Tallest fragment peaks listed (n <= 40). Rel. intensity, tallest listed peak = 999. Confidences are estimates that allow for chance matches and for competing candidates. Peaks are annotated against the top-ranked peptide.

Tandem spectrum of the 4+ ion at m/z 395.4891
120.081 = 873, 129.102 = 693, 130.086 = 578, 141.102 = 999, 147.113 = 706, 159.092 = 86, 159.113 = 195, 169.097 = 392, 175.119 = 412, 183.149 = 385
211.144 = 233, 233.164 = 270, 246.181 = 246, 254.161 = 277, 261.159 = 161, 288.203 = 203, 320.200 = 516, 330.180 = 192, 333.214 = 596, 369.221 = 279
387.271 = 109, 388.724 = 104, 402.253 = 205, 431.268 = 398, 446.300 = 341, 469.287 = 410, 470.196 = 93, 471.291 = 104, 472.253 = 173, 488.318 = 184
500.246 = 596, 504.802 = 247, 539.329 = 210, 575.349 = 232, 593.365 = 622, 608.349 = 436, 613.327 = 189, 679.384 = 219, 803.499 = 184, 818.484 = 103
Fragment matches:
Imm-F 120.08
y1-H2O 129.10
y1-NH3 130.09
a2 141.10
y1 147.11
b2 169.10
internal-PI-CO 183.15
internal-PI 211.14
internal-IF-CO 233.16
y2 246.18
internal-PR 254.16
internal-IF 261.16
y3 333.21
b7²⁺ 388.72
y7²⁺ 402.25
y4 446.30
y5-H2O 575.35
y5 593.37
internal-PRPEK 608.35
y7 803.50
Potential peptides:
  PAPRPEKPIFLSVK - 99%
Modified residues: none | Elemental formula: C75H123N19O18 | Calculated monoisotopic mass: 1577.9293 Da | Intensity explained: 63% | Observed mass: 1577.927 Da

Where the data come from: Peptides were generated by digestion with trypsin. MS/MS acquired on Q Exactive.